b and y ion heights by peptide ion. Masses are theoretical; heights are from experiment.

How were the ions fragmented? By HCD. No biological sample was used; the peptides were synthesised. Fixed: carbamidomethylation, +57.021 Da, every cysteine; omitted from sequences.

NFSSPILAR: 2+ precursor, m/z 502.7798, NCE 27
175.119 (2)[y1] 236.666 (1)[y4++] 246.156 (3)[y2] 262.119 (35)[b2] 285.192 (7)[y5++]
328.708 (3)[y6++] 349.151 (5)[b3] 359.240 (3)[y3] 436.183 (1)[b4] 445.758 (1)[y8++]
472.324 (2)[y4] 569.377 (41)[y5] 656.409 (30)[y6] 743.441 (100)[y7] 890.509 (2)[y8]

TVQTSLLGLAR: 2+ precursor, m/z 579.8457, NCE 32
175.119 (9)[y1] 201.123 (46)[b2] 246.156 (12)[y2] 265.176 (1)[y5++] 321.719 (1)[y6++]
329.182 (17)[b3] 359.240 (6)[y3] 416.262 (76)[y4] 430.230 (5)[b4] 479.788 (6)[y9++]
517.262 (1)[b5] 529.346 (51)[y5] 630.346 (1)[b6] 642.430 (28)[y6] 729.462 (58)[y7]
743.430 (1)[b7] 800.451 (1)[b8] 830.509 (92)[y8] 958.568 (100)[y9] 1057.636 (1)[y10]

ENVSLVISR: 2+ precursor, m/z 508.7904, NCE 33
175.119 (10)[y1] 237.655 (1)[y4++] 244.093 (37)[b2] 262.151 (14)[y2] 294.197 (1)[y5++]
337.713 (1)[y6++] 343.161 (4)[b3] 375.235 (35)[y3] 430.193 (1)[b4] 474.303 (56)[y4]
543.277 (1)[b5] 587.388 (41)[y5] 674.420 (100)[y6] 773.488 (27)[y7] 887.531 (2)[y8]

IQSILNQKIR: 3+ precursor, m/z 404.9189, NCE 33
175.119 (33)[y1] 242.150 (13)[b2] 272.682 (2)[y4++] 288.203 (20)[y2] 329.182 (7)[b3]
329.703 (15)[y5++] 386.245 (40)[y6++] 416.298 (25)[y3] 442.266 (1)[b4] 442.787 (9)[y7++]
486.303 (19)[y8++] 544.357 (35)[y4] 550.333 (3)[y9++] 658.399 (94)[y5] 771.484 (100)[y6]
884.568 (17)[y7] 971.600 (7)[y8]

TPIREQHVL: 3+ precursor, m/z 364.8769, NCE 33
132.102 (77)[y1] 199.108 (36)[b2] 231.170 (68)[y2] 234.650 (6)[b4++] 312.192 (6)[b3]
363.201 (4)[b6++] 391.219 (26)[y6++] 431.730 (14)[b7++] 447.761 (57)[y7++] 468.293 (25)[b4]
496.288 (100)[y4] 725.394 (75)[b6] 781.432 (27)[y6] 862.453 (7)[b7] 894.516 (13)[y7]

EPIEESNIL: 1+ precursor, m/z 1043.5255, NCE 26
227.103 (1)[b2] 245.186 (2)[y2] 340.187 (11)[b3] 359.229 (2)[y3] 446.261 (4)[y4]
469.229 (34)[b4] 575.304 (4)[y5] 598.272 (31)[b5] 685.304 (21)[b6] 704.346 (10)[y6]
799.347 (53)[b7] 817.430 (1)[y7] 912.431 (100)[b8] 914.483 (3)[y8]

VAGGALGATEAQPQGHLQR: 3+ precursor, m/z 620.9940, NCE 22
171.113 (32)[b2] 175.119 (2)[y1] 228.134 (5)[b3] 285.156 (4)[b4] 303.178 (1)[y2]
356.193 (14)[b5] 418.230 (9)[y7++] 469.277 (19)[b6] 482.260 (1)[y8++] 517.778 (5)[y9++]
526.298 (3)[b7] 553.320 (4)[y4] 582.299 (6)[y10++] 597.336 (3)[b8] 632.823 (18)[y11++]
668.342 (16)[y12++] 696.853 (97)[y13++] 698.383 (2)[b9] 723.360 (2)[b16++] 753.395 (44)[y14++]
788.913 (11)[y15++] 817.424 (12)[y16++] 827.426 (2)[b10] 835.453 (16)[y7] 845.935 (100)[y17++]
881.453 (29)[y18++] 963.512 (2)[y8] 1034.549 (1)[y9]

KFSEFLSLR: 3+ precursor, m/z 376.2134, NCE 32
175.119 (43)[y1] 188.121 (1)[y3++] 276.171 (7)[b2] 288.203 (14)[y2] 363.203 (4)[b3]
375.235 (100)[y3] 488.319 (28)[y4] 492.245 (11)[b4] 635.388 (2)[y5] 639.314 (6)[b5]